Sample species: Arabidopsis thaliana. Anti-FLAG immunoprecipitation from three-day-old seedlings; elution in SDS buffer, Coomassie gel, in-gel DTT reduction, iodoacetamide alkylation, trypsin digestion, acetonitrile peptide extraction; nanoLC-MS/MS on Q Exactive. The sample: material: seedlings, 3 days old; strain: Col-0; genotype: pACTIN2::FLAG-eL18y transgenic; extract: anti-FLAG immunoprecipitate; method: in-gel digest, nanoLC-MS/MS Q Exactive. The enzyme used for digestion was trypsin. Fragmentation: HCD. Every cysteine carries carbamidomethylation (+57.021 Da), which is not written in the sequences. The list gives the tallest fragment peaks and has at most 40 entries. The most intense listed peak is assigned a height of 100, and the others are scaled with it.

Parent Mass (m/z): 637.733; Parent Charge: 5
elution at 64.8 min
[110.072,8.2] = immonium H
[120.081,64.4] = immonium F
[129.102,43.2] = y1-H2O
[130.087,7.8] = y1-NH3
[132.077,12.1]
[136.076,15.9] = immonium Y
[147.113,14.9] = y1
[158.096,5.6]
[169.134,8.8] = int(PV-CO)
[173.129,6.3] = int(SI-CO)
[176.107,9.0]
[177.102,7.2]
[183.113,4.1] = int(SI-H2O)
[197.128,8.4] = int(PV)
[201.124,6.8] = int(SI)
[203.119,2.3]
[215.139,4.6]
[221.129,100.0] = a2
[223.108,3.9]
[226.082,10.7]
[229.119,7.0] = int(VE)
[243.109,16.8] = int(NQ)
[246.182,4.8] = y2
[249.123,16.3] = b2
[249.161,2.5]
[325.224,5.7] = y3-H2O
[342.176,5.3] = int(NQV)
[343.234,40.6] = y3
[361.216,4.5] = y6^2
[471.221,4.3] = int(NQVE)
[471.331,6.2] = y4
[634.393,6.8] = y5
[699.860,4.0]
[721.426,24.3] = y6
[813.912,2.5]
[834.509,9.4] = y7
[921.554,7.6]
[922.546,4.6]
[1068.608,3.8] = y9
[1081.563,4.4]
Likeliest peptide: TFNQVEIKPEM(ox)IGHYLAEFSISYKPVK, probable, 90%
Formula: C148H226N34O42S
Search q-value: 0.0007
Measured neutral mass: 3183.629 Da
Residues the ladder does not order: T1-F2, N3-E18, F19-S20